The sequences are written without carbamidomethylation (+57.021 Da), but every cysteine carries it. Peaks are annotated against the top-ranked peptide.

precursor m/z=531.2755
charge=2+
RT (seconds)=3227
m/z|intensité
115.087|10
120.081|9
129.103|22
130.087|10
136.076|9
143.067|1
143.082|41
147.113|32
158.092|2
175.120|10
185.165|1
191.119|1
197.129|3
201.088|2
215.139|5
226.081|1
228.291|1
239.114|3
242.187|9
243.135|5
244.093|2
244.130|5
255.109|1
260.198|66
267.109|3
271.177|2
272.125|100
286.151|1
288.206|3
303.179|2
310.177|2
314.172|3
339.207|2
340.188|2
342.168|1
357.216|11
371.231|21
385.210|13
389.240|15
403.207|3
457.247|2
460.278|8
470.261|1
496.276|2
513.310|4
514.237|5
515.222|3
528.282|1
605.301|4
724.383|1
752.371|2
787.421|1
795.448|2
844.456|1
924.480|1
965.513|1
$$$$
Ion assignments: [(147.113, "y1"), (129.103, "y1-H2O"), (130.087, "y1-NH3"), (136.076, "immonium Y"), (120.081, "immonium F"), (605.301, "b6"), (267.109, "b2"), (239.114, "a2"), (795.448, "y7"), (310.177, "y2"), (752.371, "b7"), (457.247, "y3"), (724.383, "a7"), (528.282, "y4"), (924.480, "y8")]
Plausible peptides:
  HEGPLAFYK	high, 99%
Elemental formula: C51H72N12O13 | Monoisotopic mass: 1060.5342 Da | Source protein: Citrate transport protein (A0A8R1WFC9) | Precursor neutral mass: 1060.536 Da | Residues the ladder does not order: G3-L5

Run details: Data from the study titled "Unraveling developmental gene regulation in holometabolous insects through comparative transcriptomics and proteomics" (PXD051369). Organism: Bombyx mori. The sample: material: whole animal; time: pupa, day 3 post-pupation; stage: pupa. The protease here was trypsin. The spectra come from Orbitrap Exploris 480, and fragmentation was by HCD.